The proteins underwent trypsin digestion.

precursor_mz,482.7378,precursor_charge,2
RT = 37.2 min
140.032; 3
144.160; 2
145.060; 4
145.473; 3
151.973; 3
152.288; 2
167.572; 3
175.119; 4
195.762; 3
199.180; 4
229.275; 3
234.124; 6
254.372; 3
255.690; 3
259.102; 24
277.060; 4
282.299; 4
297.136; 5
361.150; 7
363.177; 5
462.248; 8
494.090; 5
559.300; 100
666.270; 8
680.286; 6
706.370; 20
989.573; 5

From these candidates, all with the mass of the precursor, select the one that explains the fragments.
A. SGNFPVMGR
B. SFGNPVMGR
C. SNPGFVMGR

SGNFPVMGR (A).

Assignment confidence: near certain, 99%
Peak identities: 145.060 = b2, 175.119 = y1, 259.102 = b3, 363.177 = y3, 462.248 = y4, 559.300 = y5, 706.370 = y6